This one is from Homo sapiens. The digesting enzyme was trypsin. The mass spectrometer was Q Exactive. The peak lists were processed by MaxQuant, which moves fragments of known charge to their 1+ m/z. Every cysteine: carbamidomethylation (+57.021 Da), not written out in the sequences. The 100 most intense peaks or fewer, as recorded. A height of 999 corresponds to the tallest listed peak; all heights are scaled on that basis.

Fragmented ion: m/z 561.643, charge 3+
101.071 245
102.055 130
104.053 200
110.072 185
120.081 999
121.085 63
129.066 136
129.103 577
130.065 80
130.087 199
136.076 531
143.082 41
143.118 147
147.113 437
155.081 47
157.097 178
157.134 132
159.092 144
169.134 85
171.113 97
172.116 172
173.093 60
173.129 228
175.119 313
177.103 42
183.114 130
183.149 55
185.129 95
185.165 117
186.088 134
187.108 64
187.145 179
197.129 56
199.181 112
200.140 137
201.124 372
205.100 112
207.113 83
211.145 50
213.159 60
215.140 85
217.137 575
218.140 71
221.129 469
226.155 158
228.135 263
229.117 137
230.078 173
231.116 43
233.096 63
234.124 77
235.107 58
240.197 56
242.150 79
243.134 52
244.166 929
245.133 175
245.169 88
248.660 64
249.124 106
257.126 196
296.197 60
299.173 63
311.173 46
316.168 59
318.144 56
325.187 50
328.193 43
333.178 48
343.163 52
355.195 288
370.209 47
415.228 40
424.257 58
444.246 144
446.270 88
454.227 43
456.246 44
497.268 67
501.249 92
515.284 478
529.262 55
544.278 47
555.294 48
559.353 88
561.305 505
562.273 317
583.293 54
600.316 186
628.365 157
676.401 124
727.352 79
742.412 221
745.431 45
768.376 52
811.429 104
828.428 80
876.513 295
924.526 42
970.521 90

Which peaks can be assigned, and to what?
147.113 [y1 +K], 244.166 [y2 +P], 187.108 [y3²⁺ +E], 444.246 [y4 +A], 515.284 [y5 +A], 628.365 [y6 +L], 742.412 [y7 +N], 970.521 [y9 +DI], 245.133 [b2 +MI], 316.168 [b3 +A], 501.249 [b5 +GQ], 600.316 [b6 +V], 828.428 [b8 +LD], 129.103 [y1-H2O], 130.087 [y1-NH3], 226.155 [y2-H2O], 355.195 [y3-H2O], 497.268 [y5-H2O], 583.293 [b6-NH3], 217.137 [a2], 242.150 [IAG internal], 257.126 [AGQ internal], 299.173 [NLA internal], 343.163 [DIN internal], 370.209 [IAGQ internal], 456.246 [QVLD internal], 101.071 [immonium Q], 102.055 [immonium E], 104.053 [immonium M], 218.140 [a2 M+1], 245.169 [y2 M+1]

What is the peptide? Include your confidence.
MIAGQVLDINLAAEPK
Confidence: confident
Also possible: none

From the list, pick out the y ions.
y1, y2, y3, y4, y5, y6, y7 and y9.

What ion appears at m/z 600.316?
The ion at m/z 600.316 is b6, corresponding to the first 6 residues (MIAGQV), charge 1+.